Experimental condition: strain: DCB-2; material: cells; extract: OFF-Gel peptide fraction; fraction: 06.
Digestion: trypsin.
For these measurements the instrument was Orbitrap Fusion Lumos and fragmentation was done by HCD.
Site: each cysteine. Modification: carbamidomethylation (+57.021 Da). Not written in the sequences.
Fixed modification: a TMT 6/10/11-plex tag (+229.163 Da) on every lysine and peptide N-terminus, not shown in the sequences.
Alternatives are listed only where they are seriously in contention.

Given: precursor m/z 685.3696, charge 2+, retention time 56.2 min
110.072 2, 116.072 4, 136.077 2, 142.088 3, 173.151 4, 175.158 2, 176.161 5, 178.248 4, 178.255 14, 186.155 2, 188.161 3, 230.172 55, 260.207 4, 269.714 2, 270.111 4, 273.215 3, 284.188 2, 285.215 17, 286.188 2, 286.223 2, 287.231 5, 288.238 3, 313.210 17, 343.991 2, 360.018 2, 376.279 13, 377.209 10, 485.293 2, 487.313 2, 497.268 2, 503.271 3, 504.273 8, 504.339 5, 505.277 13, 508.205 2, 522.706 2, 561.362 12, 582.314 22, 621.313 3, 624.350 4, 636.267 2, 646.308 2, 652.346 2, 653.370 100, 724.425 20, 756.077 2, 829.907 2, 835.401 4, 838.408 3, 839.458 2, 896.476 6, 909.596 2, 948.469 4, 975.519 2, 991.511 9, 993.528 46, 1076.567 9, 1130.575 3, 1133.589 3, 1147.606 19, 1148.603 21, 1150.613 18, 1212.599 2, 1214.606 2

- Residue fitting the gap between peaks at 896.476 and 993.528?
  Observed difference: 97.052. Matching residue: proline (P). Residue mass: 97.053.

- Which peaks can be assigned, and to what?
  * 653.370 = prec-CH4SO++
* 230.172 = whole tag
* 993.528 = y7
* 582.314 = b4-CH4SO
* 724.425 = y4
* 376.279 = y1
* 561.362 = y3
* 377.209 = b1
* 896.476 = y6
* 504.339 = y2
* 270.111 = internal PGD
* 487.313 = y2-NH3
* 975.519 = y7-H2O
* 839.458 = y5
* 497.268 = y7++
* 646.308 = b4
* 136.077 = Y immonium

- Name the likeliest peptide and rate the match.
    M[Oxidation]PGDYGQK: 99%

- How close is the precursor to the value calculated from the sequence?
  We calculate m/z 685.3629, so the error is +9.7 ppm.

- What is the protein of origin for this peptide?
  1,4-alpha-glucan branching enzyme GlgB (glgB, Q24VW3), residues 444 to 451.

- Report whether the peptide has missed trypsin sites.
  No missed cleavages.